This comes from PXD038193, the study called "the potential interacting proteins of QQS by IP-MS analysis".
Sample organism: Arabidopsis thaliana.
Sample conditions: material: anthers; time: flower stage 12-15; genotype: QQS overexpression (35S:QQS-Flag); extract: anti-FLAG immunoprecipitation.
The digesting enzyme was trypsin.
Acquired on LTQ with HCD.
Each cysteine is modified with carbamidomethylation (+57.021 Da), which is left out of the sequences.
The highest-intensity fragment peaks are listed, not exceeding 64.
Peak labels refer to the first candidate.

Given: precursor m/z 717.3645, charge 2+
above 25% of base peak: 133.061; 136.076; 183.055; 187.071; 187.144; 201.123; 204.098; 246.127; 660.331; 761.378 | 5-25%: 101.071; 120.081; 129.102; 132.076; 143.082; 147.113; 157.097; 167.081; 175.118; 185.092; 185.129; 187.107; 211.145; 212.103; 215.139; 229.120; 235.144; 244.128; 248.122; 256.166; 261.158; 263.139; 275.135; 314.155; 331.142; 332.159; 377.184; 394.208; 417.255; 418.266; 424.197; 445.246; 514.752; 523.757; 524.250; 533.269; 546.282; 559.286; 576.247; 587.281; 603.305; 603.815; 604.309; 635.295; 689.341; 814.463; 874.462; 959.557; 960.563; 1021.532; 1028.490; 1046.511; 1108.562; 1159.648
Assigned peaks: y1 = 147.11 | y2 = 261.16 | y6 = 660.33 | y7 = 761.38 | y8 = 874.46 | y9 = 1021.53 | y10 = 1108.56 | y11++ = 603.31 | b2 = 229.12 | y1-H2O = 129.10 | y2-NH3 = 244.13 | a2 = 201.12 | int. PSF = 332.16 | int. LPSF = 445.25 | immonium F = 120.08
Peptide candidates:
#1 DLPSFLTPSNTNK [high, 99%]
Mods: none; Monoisotopic mass: 1432.7198 Da; Bonds covered: 8 of 12